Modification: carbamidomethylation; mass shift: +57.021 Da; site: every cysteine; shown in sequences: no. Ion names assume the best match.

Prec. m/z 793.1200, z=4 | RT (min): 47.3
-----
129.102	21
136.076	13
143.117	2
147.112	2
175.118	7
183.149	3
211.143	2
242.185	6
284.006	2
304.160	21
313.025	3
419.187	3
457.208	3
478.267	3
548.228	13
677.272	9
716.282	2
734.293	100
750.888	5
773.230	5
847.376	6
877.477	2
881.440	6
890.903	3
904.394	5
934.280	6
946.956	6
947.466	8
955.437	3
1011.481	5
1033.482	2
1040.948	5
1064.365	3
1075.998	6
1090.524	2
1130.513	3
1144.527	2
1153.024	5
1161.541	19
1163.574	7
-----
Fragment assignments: {"y1+": 175.118, "y2+": 304.160, "y3+": 419.187, "y4+": 548.228, "y5+": 677.272, "y6+": 734.293, "y7+": 847.376, "y8+": 904.394, "b2+": 242.185, "b15++": 881.440, "b16++": 946.956, "b17++": 1011.481, "b18++": 1075.998, "b20++": 1161.541, "y6-H2O+": 716.282, "b20-NH3++": 1153.024, "PL-CO internal": 183.149, "PL internal": 211.143, "PLMD internal": 457.208, "b16++ isotope": 947.466}
Putative IDs:
1) LKPLMDVDEEIQNHVMEENGIGEEDER at M+1	0.90
Modified residues: none
Monoisotopic mass: 3167.4387 Da
Bond coverage: 13 of 26
Source protein: Proteasome activator complex subunit 4 (PSME4, Q14997)
Neutral mass: 3168.451 Da (M+1 peak)
Order not shown by the fragments: L1-K2, P3-V15

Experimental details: Material from Homo sapiens was analysed. Protein cleavage by trypsin. The experiment used HCD for fragmentation.